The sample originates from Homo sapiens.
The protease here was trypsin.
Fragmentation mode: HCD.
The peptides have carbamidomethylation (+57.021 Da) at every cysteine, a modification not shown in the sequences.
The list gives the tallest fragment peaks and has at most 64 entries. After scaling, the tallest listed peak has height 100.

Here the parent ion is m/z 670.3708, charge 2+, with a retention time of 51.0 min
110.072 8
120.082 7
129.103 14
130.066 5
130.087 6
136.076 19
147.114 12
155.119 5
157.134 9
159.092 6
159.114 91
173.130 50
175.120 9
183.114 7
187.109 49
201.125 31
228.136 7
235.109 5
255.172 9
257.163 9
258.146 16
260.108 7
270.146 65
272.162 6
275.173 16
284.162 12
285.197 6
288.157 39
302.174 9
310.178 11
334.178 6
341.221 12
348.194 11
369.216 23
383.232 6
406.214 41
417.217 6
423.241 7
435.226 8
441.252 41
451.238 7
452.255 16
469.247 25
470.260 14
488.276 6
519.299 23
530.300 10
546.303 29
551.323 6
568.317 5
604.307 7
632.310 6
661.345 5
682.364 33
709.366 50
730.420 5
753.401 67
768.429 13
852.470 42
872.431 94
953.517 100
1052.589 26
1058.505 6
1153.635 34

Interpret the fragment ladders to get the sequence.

The uncharged mass of the precursor at m/z 670.3708 (2+) is 1338.727 Da.

y ladder as read from the C-terminus, with water plus a proton (19.018) as the base:
y1 147.114: +128.096 = K
y2 275.173: +128.059 = Q
y3 406.214: +131.041 = M
y4 519.299: +113.085 = L/I
y5 682.364: +163.065 = Y
y6 753.401: +71.037 = A
y7 852.470: +99.069 = V
y8 953.517: +101.047 = T
y9 1052.589: +99.072 = V
y10 1153.635: +101.046 = T
Mass difference, last y ion to MH+: 186.10 = a gap, perhaps S + V

b series read N-terminus first; origin at a proton (1.007):
b2 187.109: +186.102 = a gap, perhaps S + V
b3 288.157: +101.048 = T
b5 488.276: +200.119 = a gap, perhaps L/I + S, or T + V

These steps get as far as <186.102>TVTVAYLMQK, leaving the gaps open. L = Leu or Ile.

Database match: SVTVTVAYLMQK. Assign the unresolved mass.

The gap of 186.102 is SV, calculated 186.100.
Calculated mass 1338.722 Da; observed 1338.727 Da.

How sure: very high
Peaks accounted for:
* 147.114 = y1
* 275.173 = y2
* 406.214 = y3
* 519.299 = y4
* 682.364 = y5
* 753.401 = y6
* 852.470 = y7
* 953.517 = y8
* 1052.589 = y9
* 1153.635 = y10
* 187.109 = b2
* 288.157 = b3
* 488.276 = b5
* 129.103 = y1-H2O
* 130.087 = y1-NH3
* 257.163 = y2-H2O
* 258.146 = y2-NH3
* 568.317 = y10-H2O 2+
* 270.146 = b3-H2O
* 369.216 = b4-H2O
* 470.260 = b5-H2O
* 159.114 = a2
* 173.130 = internal VT-CO
* 183.114 = internal VT-H2O
* 201.125 = internal VT
* 235.109 = internal AY
* 260.108 = internal MQ
* 272.162 = internal TVA
* 284.162 = internal TVT-H2O
* 302.174 = internal TVT
* 334.178 = internal VAY
* 348.194 = internal AYL
* 435.226 = internal TVAY
* 136.076 = imm. Y